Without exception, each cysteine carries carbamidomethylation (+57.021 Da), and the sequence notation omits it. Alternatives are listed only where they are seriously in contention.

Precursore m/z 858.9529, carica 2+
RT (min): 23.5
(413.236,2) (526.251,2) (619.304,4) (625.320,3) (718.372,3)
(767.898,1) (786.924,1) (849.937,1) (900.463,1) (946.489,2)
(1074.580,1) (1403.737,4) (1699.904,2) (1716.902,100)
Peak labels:
- 619.304: y(6)
- 718.372: y(7)
- 946.489: y(9)
- 1074.580: y(10)
- 1403.737: y(13)
- 413.236: b(4)
- 900.463: b(8)
- 625.320: b(6)-H2O
- 1716.902: precursor
Candidate peptides:
  LAEVTEKEVVASDAQK	probable
Molecular formula: C73H125N19O28; Calculated mass: 1715.8941 Da; Mass error: -1.7 ppm; Bonds covered: 7 of 15; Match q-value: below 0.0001; Protein: Membrane fusion protein (MFP) family protein (rsaE, A0A0H3C6E1); Taxon: Caulobacter vibrioides; Residues the ladder does not order: L1-E3, T5-E6, A11-K16

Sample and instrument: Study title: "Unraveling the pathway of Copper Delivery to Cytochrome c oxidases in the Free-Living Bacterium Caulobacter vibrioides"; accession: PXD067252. The sample was prepared from Caulobacter vibrioides NA1000. Conditions of this sample: strain: NA1000; material: whole cells. Enzymatic digestion was performed using trypsin. The spectra were recorded on timsTOF Pro.